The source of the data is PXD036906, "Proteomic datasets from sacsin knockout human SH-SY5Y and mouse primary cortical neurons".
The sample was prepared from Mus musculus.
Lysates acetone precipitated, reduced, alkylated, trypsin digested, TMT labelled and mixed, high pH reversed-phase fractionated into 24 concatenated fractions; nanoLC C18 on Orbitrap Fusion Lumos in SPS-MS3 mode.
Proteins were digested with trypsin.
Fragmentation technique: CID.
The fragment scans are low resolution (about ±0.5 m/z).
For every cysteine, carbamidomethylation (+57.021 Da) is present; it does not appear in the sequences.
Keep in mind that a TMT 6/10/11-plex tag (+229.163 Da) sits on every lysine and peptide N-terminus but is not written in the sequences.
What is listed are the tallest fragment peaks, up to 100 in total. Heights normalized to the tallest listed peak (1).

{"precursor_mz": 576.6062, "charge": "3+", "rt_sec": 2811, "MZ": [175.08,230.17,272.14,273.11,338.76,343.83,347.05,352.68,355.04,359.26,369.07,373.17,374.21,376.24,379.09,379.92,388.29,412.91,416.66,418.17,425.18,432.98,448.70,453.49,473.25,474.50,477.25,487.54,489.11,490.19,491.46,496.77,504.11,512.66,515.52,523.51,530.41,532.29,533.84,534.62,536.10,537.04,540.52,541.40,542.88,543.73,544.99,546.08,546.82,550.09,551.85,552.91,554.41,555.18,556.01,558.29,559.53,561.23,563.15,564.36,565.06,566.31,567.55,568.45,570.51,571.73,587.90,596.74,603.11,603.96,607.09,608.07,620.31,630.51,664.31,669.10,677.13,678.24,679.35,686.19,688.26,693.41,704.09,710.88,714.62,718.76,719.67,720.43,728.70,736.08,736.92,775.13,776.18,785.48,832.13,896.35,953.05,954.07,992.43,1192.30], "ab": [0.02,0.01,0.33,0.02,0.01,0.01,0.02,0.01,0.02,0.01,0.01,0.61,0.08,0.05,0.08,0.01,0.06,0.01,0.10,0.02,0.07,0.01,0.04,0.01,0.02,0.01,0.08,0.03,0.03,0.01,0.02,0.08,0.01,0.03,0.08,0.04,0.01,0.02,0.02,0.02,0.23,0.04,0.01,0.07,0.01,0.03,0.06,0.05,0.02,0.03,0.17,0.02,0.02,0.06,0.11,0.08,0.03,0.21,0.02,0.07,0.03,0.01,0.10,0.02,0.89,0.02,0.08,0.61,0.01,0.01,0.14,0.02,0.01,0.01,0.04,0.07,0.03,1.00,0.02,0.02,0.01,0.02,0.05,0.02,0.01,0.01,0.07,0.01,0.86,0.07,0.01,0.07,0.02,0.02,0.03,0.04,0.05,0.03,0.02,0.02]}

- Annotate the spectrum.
  b11++	678.24
precursor-H2O+++	570.51
b12++	728.70
y3+	373.17
b10++	596.74
y2+	272.14
y4+	536.10
b9++	561.23
y5+	607.09
b7++	416.66
b8++	496.77
y8++	477.25
y3+ M+1	374.21
b6+	775.13
y6+	736.08
b5+	704.09
y7++	448.70
y4+ M+1	537.04
y7+	896.35
b2+	489.11
y9++	512.66
b7+	832.13
b10+	1192.30
b6+ M+1	776.18
y5+ M+1	608.07
b8+	992.43
y6+ M+1	736.92

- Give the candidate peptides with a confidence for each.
  * CVGGTAGCEAYTPR | 0.99

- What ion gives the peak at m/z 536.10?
  mz=536.10; ion=y4+; description=the last 4 residues (YTPR), charge 1+

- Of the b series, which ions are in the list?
  b2, b5, b6, b7, b8, b9, b10, b11 and b12.